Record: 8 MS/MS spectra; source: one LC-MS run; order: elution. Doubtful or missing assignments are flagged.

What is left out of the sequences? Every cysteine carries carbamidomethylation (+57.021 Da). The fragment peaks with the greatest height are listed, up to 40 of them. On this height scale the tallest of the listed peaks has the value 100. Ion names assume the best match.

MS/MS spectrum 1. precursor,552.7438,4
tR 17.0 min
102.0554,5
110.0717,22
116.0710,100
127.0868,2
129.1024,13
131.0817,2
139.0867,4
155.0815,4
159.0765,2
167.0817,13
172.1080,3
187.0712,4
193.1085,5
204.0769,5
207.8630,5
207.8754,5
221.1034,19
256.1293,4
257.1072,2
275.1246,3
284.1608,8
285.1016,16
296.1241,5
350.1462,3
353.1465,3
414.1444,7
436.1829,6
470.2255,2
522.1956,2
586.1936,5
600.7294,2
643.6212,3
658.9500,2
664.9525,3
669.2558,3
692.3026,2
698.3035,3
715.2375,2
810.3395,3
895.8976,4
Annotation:
mz,ion
116.0710,y1 +P
285.1016,b2 +M(+15.99)H
414.1444,b3 +E
586.1936,b5 +GD
715.2375,b6 +E
600.7294,b11(2+)
669.2558,b12(2+) +H
698.3035,b20(3+)
256.1293,y3-H2O
221.1034,b2-CH4SO
350.1462,b3-CH4SO
522.1956,b5-CH4SO
257.1072,a2
127.0868,internal GP-CO
131.0817,internal GT-CO
155.0815,internal GP
159.0765,internal GT
187.0712,internal EG
275.1246,internal HH
284.1608,internal P(+15.99)GL
470.2255,internal P(+15.99)GLGE
102.0554,immonium E
110.0717,immonium H
Peptide candidates:
* M(+15.99)HEGDEGPGHHHKP(+15.99)GLGEGTP 0.20
* M(+15.99)HEGDEGP(+15.99)GHHHKPGLGEGTP 0.05
* anything else 0.75
Localization is not certain.

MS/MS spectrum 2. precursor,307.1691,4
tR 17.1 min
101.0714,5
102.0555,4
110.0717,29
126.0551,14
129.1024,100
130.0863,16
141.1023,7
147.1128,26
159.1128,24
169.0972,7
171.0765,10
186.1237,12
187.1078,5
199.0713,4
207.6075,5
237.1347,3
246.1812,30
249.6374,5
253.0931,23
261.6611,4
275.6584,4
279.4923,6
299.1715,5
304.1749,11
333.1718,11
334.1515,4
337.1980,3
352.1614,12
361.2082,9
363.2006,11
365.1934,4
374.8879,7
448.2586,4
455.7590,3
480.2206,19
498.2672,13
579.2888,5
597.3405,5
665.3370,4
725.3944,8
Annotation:
mz,ion
147.1128,y1 +K
246.1812,y2 +V
361.2082,y3 +D
498.2672,y4 +H
249.6374,y4(2+)
597.3405,y5 +V
299.1715,y5(2+)
725.3944,y7 +GA
363.2006,y7(2+)
455.7590,y9(2+) +GK
304.1749,y9(3+)
337.1980,y10(3+) +V
129.1024,y1-H2O
130.0863,y1-NH3
199.0713,b2-H2O
102.0555,a1
352.1614,internal VHD
365.1934,internal GAVH
110.0717,immonium H
Peptide candidates:
* ESVGKGAVHDVK 0.99
Elemental formula: C52H88N16O18
Theoretical neutral mass: 1224.6463 Da
Bond coverage: 8 of 11
From protein: Dermcidin (DCD, P81605)

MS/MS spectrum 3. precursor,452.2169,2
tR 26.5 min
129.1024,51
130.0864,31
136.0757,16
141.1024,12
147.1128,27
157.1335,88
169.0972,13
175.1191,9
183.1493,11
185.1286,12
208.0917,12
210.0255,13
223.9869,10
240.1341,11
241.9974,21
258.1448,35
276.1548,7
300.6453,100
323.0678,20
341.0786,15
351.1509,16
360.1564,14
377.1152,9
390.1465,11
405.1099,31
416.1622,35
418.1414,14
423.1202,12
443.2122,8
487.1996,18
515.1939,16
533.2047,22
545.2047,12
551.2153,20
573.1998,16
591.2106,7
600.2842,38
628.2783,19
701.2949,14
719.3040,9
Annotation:
mz,ion
147.1128,y1 +K
276.1548,y2 +E
515.1939,b4
628.2783,b5 +L
129.1024,y1-H2O
130.0864,y1-NH3
258.1448,y2-H2O
487.1996,a4
600.2842,a5
443.2122,p-H2O(2+)
Peptide candidates:
* EHM(+15.99)TLEK 0.40
* anything else 0.60

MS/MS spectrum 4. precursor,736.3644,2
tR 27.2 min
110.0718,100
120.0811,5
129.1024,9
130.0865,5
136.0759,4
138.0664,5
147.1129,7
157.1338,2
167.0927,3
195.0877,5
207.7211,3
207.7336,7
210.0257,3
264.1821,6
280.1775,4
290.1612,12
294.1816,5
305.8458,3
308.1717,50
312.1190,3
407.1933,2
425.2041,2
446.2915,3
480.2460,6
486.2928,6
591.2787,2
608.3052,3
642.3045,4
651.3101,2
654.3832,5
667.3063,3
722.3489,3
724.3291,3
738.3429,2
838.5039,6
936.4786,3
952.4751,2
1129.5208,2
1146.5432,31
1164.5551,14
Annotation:
mz,ion
147.1129,y1 +K
294.1816,y2 +F
480.2460,y4 +GE
608.3052,y5 +Q
722.3489,y6 +N
936.4786,y8 +TL
1164.5551,y10 +P(+15.99)D
651.3101,y11(2+) +H
308.1717,b3 +LGH
129.1024,y1-H2O
130.0865,y1-NH3
591.2787,y5-NH3
1146.5432,y10-H2O
642.3045,y11-H2O(2+)
290.1612,b3-H2O
280.1775,a3
167.0927,internal GH-CO
195.0877,internal GH
110.0718,immonium H
120.0811,immonium F
Peptide candidates:
* LGHP(+15.99)DTLNQGEFK 0.70
* anything else 0.30

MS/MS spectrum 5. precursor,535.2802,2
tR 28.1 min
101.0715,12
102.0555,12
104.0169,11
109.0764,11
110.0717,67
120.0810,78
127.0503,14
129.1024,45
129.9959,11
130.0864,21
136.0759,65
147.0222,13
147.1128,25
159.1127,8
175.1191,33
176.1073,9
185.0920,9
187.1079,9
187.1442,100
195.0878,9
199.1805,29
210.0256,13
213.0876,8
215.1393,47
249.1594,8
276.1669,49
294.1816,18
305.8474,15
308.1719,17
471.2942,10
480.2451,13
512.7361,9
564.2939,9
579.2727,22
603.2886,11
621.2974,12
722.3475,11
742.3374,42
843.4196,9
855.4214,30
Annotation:
mz,ion
175.1191,y1 +R
276.1669,y2 +T
579.2727,y5 +STN(+0.98)
742.3374,y6 +Y
855.4214,y7 +I
215.1393,b2 +TL
187.1442,a2
136.0759,immonium Y
Peptide candidates:
* TLIYSTN(+0.98)TR 0.98
Elemental formula: C46H76N12O17
Theoretical neutral mass: 1068.5451 Da
Bond coverage: 5 of 8
From protein: Immunoglobulin lambda variable 8-61 (IGLV8-61, A0A075B6I0)

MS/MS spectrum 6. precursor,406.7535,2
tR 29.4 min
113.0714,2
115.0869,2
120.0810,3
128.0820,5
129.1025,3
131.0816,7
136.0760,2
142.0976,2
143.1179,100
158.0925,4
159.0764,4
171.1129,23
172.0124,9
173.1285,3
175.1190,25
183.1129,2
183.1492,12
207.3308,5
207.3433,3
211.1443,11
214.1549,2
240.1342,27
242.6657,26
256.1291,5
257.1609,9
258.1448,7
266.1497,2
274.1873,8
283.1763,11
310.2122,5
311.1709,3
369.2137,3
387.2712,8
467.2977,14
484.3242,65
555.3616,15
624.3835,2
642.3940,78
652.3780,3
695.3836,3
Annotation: none made
Peptide candidates: unassigned

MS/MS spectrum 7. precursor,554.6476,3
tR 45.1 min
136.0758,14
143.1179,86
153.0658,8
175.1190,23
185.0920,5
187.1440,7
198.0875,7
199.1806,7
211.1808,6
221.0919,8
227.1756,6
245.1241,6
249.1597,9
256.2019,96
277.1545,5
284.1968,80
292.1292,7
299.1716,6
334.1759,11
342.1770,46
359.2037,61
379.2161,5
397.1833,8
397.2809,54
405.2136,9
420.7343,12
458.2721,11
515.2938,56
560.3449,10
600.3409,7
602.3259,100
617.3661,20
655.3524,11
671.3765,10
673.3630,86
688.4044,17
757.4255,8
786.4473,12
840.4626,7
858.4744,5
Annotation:
mz,ion
175.1190,y1 +R
359.2037,y3 +PS
458.2721,y4 +V
515.2938,y5 +G
602.3259,y6 +S
673.3630,y7 +A
786.4473,y8 +L
284.1968,b3 +GLI
245.1241,y2-NH3
342.1770,y3-NH3
655.3524,y7-H2O
143.1179,a2
256.2019,a3
185.0920,internal PS
199.1806,internal LI-CO
227.1756,internal LI
249.1597,internal IY-CO
277.1545,internal IY
136.0758,immonium Y
Peptide candidates:
* GLIYR(+14.02)ASTLASGVPSR 0.85
* anything else 0.15
Elemental formula: C73H124N22O22
Theoretical neutral mass: 1660.9261 Da
Bond coverage: 8 of 15

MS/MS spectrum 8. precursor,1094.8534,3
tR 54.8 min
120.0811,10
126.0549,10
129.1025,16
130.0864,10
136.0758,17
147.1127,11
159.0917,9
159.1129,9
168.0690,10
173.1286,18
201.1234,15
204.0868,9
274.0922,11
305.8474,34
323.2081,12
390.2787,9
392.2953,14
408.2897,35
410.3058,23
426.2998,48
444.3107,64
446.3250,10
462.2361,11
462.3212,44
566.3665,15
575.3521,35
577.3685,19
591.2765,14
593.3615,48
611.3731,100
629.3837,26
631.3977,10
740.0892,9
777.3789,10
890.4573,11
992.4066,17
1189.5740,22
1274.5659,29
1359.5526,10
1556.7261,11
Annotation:
mz,ion
147.1127,y1 +K
462.2361,y3 +WE
591.2765,y4 +E
777.3789,y6 +SV
890.4573,y7 +I
1189.5740,y10 +PSD
1556.7261,y13 +GFY
129.1025,y1-H2O
130.0864,y1-NH3
120.0811,immonium F
136.0758,immonium Y
159.0917,immonium W
Peptide candidates:
* EELSSRSVSLTCM(+15.99)INGFYPSDISVEWEK at M+3 0.85
* EELSSRSVSLTCM(+15.99)IN(+0.98)GFYPSDISVEWEK at M+2 0.05
A deamidated peptide is hard to tell from a heavier isotope of the unmodified one.
Elemental formula: C142H219N35O50S2
Theoretical neutral mass: 3278.5111 Da
Bond coverage: 7 of 27

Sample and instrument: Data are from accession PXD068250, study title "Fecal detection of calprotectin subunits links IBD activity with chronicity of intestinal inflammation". Organism of origin: Homo sapiens. The peptides come from proteins digested with trypsin. Instrument and fragmentation method: Orbitrap Eclipse, HCD.